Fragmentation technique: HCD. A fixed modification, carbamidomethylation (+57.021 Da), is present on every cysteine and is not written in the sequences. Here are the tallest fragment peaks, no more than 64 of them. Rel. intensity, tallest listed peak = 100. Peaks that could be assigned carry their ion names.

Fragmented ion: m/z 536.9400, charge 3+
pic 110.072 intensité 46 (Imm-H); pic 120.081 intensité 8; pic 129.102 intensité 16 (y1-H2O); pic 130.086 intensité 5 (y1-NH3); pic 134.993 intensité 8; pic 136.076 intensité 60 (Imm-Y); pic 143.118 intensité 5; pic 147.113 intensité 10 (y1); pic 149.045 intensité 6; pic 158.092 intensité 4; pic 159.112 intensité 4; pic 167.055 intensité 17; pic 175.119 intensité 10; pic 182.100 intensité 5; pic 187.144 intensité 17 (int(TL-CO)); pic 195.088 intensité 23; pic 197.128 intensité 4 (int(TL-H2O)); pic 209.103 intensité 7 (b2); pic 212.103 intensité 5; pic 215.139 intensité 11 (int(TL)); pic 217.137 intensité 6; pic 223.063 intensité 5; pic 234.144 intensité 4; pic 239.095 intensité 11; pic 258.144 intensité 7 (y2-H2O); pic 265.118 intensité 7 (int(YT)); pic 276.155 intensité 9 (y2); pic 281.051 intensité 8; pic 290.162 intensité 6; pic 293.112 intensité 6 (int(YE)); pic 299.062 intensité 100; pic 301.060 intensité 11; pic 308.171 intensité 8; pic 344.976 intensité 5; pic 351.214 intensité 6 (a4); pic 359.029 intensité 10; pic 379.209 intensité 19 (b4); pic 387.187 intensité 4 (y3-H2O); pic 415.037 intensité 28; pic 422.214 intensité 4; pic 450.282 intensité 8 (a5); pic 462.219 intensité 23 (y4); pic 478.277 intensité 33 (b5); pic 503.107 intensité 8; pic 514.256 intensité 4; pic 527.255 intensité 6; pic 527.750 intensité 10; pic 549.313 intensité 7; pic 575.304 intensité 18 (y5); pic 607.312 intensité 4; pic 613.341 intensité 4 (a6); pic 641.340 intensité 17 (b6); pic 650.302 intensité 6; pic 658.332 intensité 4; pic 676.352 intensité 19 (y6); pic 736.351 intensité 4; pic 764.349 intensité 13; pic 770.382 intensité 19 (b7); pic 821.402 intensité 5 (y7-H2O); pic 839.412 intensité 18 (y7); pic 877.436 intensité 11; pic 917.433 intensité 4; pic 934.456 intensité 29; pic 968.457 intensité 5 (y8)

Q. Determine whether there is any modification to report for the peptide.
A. No modification to report.

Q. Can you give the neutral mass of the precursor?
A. Computed: 1607.798 Da. Method: (m/z − 1.00728) × 3.

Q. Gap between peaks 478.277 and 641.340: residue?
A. The peaks are 163.063 apart, matching tyrosine (Y) with residue mass 163.063.

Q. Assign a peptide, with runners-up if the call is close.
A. HAGLVYEYTLGEEK
Estimated probability: 0.90